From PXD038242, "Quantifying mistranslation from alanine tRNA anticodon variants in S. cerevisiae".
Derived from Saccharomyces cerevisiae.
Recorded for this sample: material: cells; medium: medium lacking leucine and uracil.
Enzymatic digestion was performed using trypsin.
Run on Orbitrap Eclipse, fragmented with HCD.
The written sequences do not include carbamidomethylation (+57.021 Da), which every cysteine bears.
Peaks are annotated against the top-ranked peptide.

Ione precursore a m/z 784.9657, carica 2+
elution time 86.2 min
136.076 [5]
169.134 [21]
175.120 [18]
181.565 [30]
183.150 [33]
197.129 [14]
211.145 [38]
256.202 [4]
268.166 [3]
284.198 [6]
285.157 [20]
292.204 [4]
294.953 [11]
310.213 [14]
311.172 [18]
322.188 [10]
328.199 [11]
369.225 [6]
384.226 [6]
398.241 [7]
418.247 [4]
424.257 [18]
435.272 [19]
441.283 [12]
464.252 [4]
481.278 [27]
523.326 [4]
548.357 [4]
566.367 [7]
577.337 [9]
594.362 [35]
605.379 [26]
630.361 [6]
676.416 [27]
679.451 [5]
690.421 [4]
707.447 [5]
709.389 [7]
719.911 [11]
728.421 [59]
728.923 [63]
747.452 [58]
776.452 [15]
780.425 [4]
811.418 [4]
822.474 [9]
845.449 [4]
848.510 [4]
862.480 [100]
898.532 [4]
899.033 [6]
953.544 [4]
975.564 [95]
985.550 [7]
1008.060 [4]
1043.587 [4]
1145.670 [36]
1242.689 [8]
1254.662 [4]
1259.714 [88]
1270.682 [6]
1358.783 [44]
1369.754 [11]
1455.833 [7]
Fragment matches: y1 +R (175.120) | y2 +F (322.188) | y3 +L (435.272) | y4 +I (548.357) | y5 +G (605.379) | y6 +A (676.416) | y7 +A (747.452) | y8 +D (862.480) | y9 +L (975.564) | y10 +K[Acetyl] (1145.670) | y11 +N (1259.714) | y11²⁺ (630.361) | y12 +V (1358.783) | y13 +P (1455.833) | y13²⁺ (728.421) | b2 +LP (211.145) | b3 +V (310.213) | b4 +N (424.257) | b5 +K[Acetyl] (594.362) | b6 +L (707.447) | b7 +D (822.474) | y3-NH3 (418.247) | y8-NH3 (845.449) | y11-NH3 (1242.689) | y13-NH3²⁺ (719.911) | b3-H2O (292.204) | b5-NH3 (577.337) | b6-NH3 (690.421) | a2 (183.150) | a5 (566.367) | a6 (679.451) | p-NH3²⁺ (776.452) | int PV-CO (169.134) | int PV (197.129) | int K[Acetyl]L-CO (256.202) | int K[Acetyl]L (284.198) | int NK[Acetyl] (285.157) | int PVN (311.172) | int VNK[Acetyl] (384.226) | int NK[Acetyl]L (398.241) | int PVNK[Acetyl] (481.278) | int PVNK[Acetyl]LD (709.389) | y13²⁺ isotope (728.923)
Possible peptides: {"LPVNK[Acetyl]LDAAGILFR": "99%"}
Chemical formula: C73H121N19O19
Error: +5.2 ppm
Bonds covered: 13 of 13
Organism: Saccharomyces cerevisiae
Measured neutral mass: 1567.917 Da